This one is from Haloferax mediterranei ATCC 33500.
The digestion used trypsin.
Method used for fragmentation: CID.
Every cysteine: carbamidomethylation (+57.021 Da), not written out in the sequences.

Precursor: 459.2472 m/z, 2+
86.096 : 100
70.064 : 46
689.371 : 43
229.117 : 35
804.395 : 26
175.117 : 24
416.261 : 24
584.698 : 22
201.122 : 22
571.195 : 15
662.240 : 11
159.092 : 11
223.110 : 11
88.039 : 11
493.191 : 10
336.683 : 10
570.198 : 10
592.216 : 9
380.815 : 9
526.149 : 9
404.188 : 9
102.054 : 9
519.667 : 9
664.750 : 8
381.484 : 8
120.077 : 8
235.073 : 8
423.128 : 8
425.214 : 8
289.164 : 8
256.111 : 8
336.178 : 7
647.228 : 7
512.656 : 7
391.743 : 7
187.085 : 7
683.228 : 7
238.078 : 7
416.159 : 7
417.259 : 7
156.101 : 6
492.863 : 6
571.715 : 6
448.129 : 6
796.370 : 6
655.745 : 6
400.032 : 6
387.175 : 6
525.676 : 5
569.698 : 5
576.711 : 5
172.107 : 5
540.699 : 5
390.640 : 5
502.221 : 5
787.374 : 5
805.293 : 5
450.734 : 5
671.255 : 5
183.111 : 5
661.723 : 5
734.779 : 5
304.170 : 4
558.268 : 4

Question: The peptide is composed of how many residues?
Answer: Peptide length = 7 residues.

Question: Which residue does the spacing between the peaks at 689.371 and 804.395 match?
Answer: A difference of 115.024 is observed; it matches aspartate (D), residue mass 115.027.

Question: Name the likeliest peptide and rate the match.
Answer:
#1 IDSWLQR, 85%

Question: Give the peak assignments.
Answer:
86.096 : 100 immonium L/I
70.064 : 46 none
689.371 : 43 y5
229.117 : 35 b2
804.395 : 26 y6
175.117 : 24 y1
416.261 : 24 y3
584.698 : 22 none
201.122 : 22 a2
571.195 : 15 none
662.240 : 11 none
159.092 : 11 immonium W
223.110 : 11 none
88.039 : 11 immonium D
493.191 : 10 none
336.683 : 10 y5-NH3²⁺
570.198 : 10 none
592.216 : 9 none
380.815 : 9 none
526.149 : 9 none
404.188 : 9 none
102.054 : 9 none
519.667 : 9 none
664.750 : 8 none
381.484 : 8 none
120.077 : 8 none
235.073 : 8 none
423.128 : 8 none
425.214 : 8 none
289.164 : 8 none
256.111 : 8 none
336.178 : 7 y5-H2O²⁺
647.228 : 7 none
512.656 : 7 none
391.743 : 7 none
187.085 : 7 none
683.228 : 7 none
238.078 : 7 none
416.159 : 7 none
417.259 : 7 none
156.101 : 6 none
492.863 : 6 none
571.715 : 6 none
448.129 : 6 none
796.370 : 6 none
655.745 : 6 none
400.032 : 6 none
387.175 : 6 none
525.676 : 5 none
569.698 : 5 none
576.711 : 5 none
172.107 : 5 none
540.699 : 5 none
390.640 : 5 none
502.221 : 5 b4
787.374 : 5 y6-NH3
805.293 : 5 none
450.734 : 5 precursor-NH3²⁺
671.255 : 5 none
183.111 : 5 none
661.723 : 5 none
734.779 : 5 none
304.170 : 4 none
558.268 : 4 none

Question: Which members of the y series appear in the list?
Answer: y1, y3, y5 and y6.

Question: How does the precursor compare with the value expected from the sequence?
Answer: The error is +3.5 ppm, given a calculated m/z of 459.2456.

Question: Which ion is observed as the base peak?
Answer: m/z 86.096 is immonium L/I: the immonium ion of leucine or isoleucine.